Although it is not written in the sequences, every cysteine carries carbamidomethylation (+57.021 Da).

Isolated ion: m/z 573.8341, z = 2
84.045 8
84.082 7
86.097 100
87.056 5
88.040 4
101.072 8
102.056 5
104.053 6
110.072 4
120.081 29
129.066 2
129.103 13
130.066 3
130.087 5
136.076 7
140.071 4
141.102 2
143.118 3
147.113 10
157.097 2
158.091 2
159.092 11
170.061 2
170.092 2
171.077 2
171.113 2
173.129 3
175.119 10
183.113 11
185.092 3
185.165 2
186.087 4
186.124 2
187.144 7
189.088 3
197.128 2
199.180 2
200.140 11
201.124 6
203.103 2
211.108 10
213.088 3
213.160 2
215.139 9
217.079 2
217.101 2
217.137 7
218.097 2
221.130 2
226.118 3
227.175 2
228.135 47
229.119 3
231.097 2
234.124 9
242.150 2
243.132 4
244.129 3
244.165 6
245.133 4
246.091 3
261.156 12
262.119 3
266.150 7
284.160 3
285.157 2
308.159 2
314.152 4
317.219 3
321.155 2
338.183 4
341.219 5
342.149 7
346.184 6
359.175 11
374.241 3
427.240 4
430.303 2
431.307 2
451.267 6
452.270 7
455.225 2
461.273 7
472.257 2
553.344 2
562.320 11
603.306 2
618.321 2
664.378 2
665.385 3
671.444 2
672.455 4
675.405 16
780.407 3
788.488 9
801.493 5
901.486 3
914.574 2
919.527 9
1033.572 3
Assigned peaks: 147.11 y1 +K; 261.16 y2 +N; 374.24 y3 +L; 461.27 y4 +S; 562.32 y5 +T; 675.41 y6 +L; 788.49 y7 +L; 919.53 y8 +M; 1033.57 y9 +N; 228.14 b2 +LN; 359.18 b3 +M; 472.26 b4 +L; 129.10 y1-H2O; 130.09 y1-NH3; 244.13 y2-NH3; 451.27 y8-H2O++; 211.11 b2-NH3; 342.15 b3-NH3; 200.14 a2; 171.08 internal TS-H2O; 173.13 internal SL-CO; 183.11 internal SL-H2O; 187.14 internal LT-CO; 189.09 internal TS; 197.13 internal LT-H2O; 199.18 internal LL-CO; 201.12 internal SL; 215.14 internal LT; 217.14 internal ML-CO; 218.10 internal NM-CO; 227.18 internal LL; 245.13 internal ML; 246.09 internal NM; 84.08 Imm-K-NH3; 86.10 Imm-L/I; 87.06 Imm-N; 104.05 Imm-M
Sequence: LNMLLTSLNK
Confidence in the match: 99%
Competing matches: -
PTMs: none; Precursor mass error: +5.1 ppm; Share of listed intensity explained: 60%; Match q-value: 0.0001; Precursor neutral mass: 1145.654 Da

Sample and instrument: The protease here was trypsin. Fragmentation was carried out by HCD.